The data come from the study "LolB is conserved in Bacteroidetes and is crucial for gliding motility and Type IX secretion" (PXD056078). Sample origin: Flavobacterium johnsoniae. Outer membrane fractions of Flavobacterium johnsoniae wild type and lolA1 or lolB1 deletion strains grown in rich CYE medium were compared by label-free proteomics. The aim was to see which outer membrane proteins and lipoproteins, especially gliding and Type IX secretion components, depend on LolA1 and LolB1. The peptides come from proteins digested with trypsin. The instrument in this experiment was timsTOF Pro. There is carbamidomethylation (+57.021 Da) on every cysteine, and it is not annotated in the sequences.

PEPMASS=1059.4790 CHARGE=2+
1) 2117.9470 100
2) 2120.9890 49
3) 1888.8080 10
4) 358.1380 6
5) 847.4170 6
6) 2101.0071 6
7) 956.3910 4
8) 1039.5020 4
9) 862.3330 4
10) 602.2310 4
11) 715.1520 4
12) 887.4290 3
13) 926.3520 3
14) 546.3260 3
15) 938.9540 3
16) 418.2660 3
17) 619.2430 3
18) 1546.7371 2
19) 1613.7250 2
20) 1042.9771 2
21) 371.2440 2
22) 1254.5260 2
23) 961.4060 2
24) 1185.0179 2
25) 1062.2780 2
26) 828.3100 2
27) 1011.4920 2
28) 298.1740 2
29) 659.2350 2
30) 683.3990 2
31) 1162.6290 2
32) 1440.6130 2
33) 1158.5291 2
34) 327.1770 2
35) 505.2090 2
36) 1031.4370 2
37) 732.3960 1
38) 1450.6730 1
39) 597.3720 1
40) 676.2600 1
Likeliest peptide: NNEFNGDAVFYDADGAIASK
Est. probability: 99%
Modified residues: none | Elemental formula: C92H132N24O34 | Monoisotopic mass: 2116.9338 Da | Matched intensity: 55% | Protein: Antitoxin component YwqK of the YwqJK toxin-antitoxin module (SAMN05444388_105132, A0A1M5NUL5) | Residues: 177-196 | Species: Flavobacterium johnsoniae | Measured neutral mass: 2116.943 Da | Order taken from the database: N1-E3, D7-A8, F10-Y11, A13-D14, G15-A16, I17-K20
Fragment matches:
1) 2117.9470 100 [prec]
2) 2120.9890 49 [?]
3) 1888.8080 10 [?]
4) 358.1380 6 [b3]
5) 847.4170 6 [y9]
6) 2101.0071 6 [?]
7) 956.3910 4 [?]
8) 1039.5020 4 [?]
9) 862.3330 4 [b8]
10) 602.2310 4 [b5-NH3]
11) 715.1520 4 [?]
12) 887.4290 3 [?]
13) 926.3520 3 [?]
14) 546.3260 3 [y6]
15) 938.9540 3 [?]
16) 418.2660 3 [y4]
17) 619.2430 3 [b5]
18) 1546.7371 2 [?]
19) 1613.7250 2 [y16]
20) 1042.9771 2 [?]
21) 371.2440 2 [?]
22) 1254.5260 2 [b11-NH3]
23) 961.4060 2 [b9]
24) 1185.0179 2 [?]
25) 1062.2780 2 [?]
26) 828.3100 2 [?]
27) 1011.4920 2 [?]
28) 298.1740 2 [?]
29) 659.2350 2 [b6-NH3]
30) 683.3990 2 [?]
31) 1162.6290 2 [?]
32) 1440.6130 2 [?]
33) 1158.5291 2 [?]
34) 327.1770 2 [?]
35) 505.2090 2 [b4]
36) 1031.4370 2 [?]
37) 732.3960 1 [y8]
38) 1450.6730 1 [?]
39) 597.3720 1 [?]
40) 676.2600 1 [b6]